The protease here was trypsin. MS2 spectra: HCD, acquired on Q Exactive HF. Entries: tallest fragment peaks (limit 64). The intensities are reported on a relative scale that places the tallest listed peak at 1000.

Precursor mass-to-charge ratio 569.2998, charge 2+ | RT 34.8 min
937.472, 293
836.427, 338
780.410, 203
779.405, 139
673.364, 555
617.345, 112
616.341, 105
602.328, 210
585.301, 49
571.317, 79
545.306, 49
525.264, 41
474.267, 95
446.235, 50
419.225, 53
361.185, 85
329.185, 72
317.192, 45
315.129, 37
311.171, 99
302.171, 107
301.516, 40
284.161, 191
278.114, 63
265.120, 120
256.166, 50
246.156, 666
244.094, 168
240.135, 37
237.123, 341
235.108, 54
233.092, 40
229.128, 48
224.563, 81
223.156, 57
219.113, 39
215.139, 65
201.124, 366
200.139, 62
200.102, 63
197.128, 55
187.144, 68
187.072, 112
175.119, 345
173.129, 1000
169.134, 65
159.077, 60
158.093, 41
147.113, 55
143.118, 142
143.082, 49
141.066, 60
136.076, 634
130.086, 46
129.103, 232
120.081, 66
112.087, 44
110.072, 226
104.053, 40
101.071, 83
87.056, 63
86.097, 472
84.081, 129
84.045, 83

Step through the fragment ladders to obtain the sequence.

A neutral mass of 1136.585 Da follows from the precursor at m/z 569.2998 with charge 2+.

y series, C-terminal end first, starting from the mass of water plus a proton (19.018):
y1 175.119: +156.101 = R
y2 246.156: +71.037 = A
y3 361.185: +115.029 = D
y4 474.267: +113.082 = L/I
y5 602.328: +128.061 = Q
y6 673.364: +71.036 = A
y7 836.427: +163.063 = Y
y8 937.472: +101.045 = T
Spacing between the final y ion and MH+: 200.12 = tentatively L/I + S, or T + V, order unknown

b ladder as read from the N-terminus, with a proton (1.007) as the base:
b2 201.124: +200.117 = tentatively L/I + S, or T + V, order unknown
b3 302.171: +101.047 = T

These singly charged ions give only part of the sequence: [gap 200.117]TYAQLDAR. Read L as L or I.

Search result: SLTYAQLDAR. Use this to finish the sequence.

200.117: SL, 200.116 by calculation
Total: 1136.583 Da calculated, 1136.585 Da from the precursor.

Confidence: 99%
Identified fragments:
y1	175.119
y2	246.156
y3	361.185
y4	474.267
y5	602.328
y6	673.364
y7	836.427
y8	937.472
b2	201.124
b3	302.171
y1-NH3	158.093
y2-NH3	229.128
y5-NH3	585.301
b3-H2O	284.161
a2	173.129
internal-DA-CO	159.077
internal-DA	187.072
internal-LT-CO	187.144
internal-LT-H2O	197.128
internal-AQ	200.102
internal-LT	215.139
internal-YA	235.108
internal-TY-CO	237.123
internal-TY	265.120
imm(Q-NH3)	84.045
imm(L/I)	86.097
imm(Q)	101.071
imm(R-NH3)	112.087
imm(Y)	136.076